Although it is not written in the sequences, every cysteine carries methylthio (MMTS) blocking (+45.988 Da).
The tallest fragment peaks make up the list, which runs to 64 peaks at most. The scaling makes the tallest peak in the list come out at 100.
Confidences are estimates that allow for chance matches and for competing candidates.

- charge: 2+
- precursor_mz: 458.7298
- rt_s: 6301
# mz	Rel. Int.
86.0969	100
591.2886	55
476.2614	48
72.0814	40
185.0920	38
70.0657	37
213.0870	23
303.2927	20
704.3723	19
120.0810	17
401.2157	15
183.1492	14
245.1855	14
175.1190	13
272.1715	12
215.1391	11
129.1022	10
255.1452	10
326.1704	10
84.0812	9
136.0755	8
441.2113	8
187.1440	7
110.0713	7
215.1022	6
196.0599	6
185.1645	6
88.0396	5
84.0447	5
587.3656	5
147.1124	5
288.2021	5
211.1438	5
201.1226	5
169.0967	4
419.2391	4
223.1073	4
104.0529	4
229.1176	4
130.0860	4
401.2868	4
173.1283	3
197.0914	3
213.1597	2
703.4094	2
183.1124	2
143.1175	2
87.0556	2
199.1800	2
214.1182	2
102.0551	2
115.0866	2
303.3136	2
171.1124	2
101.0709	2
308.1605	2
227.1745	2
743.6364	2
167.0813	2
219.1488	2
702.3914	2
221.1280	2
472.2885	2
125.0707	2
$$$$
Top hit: DPLDGFPR
How sure: very high, 99%
PTMs: none
Chemical formula: C41H61N11O13
Monoisotopic mass: 915.4450 Da
Precursor error: +0.0 ppm
Taxon: Mus musculus
Order taken from the database: none
Marked peaks: immonium L/I 86.10; y5+ 591.29; y4+ 476.26; a2+ 185.09; immonium P 70.07; b2+ 213.09; y6+ 704.37; immonium F 120.08; y7++ 401.22; int. PL-CO 183.15; y1+ 175.12; y2+ 272.17; y2-NH3+ 255.15; b3+ 326.17; a1+ 88.04; int. PL 211.14; int. LD-CO 201.12; y3+ 419.24; int. LD 229.12; b3-H2O+ 308.16

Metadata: Derived from Mus musculus. The sample: strain: TSGFP trophoblast stem cell line; material: trophoblast stem cells; genotype: Tbl1x-3xFlag overexpression; treatment: PD0325901; dose: 3 µM; extract: anti-FLAG co-immunoprecipitation of nuclear extract, on-bead digest; method: Q Exactive HF. The protein sample was treated with trypsin for digestion. Fragmentation was done with HCD.